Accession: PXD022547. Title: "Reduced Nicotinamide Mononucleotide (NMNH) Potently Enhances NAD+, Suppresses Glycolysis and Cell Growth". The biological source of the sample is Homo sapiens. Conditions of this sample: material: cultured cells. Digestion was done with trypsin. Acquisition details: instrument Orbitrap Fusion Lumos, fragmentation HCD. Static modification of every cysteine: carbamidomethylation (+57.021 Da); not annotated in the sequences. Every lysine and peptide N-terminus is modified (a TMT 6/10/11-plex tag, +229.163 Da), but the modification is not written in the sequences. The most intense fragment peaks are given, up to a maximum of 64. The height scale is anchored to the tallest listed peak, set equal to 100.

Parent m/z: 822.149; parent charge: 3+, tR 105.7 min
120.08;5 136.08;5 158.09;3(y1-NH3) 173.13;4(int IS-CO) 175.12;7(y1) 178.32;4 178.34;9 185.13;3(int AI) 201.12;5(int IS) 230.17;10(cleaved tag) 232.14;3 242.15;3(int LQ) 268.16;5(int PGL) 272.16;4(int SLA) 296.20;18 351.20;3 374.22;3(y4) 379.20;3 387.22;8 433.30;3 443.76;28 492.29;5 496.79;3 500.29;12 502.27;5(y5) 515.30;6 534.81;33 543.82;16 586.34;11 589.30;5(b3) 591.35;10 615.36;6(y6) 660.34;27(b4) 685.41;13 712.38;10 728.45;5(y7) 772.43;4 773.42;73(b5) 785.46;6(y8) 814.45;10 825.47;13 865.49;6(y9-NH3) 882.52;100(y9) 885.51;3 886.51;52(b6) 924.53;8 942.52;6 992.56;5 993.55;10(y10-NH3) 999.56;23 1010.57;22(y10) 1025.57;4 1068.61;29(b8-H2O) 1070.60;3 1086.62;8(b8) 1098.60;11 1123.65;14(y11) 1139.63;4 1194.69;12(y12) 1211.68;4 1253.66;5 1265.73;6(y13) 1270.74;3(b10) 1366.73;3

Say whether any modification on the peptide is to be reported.
Modifications to report: none.

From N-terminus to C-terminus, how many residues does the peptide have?
Number of residues: 22.

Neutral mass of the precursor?
That works out to 2463.425 Da: (m/z − 1.00728) × 3.

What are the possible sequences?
{"TEEAILISLAALQPGLIQAGAR": "near certain, 99%"}
Probable co-eluting peptide: LGDAVEQGVINNTVLGYFIGR (3+), giving 232.14 y2, 492.29 y4, 515.30 b3, 586.34 b4, 685.41 b5, 712.38 y6, 814.45 b6, 825.47 y7, 924.53 y8, 1098.60 b9, 1139.63 y10, 1211.68 b10, 1253.66 y11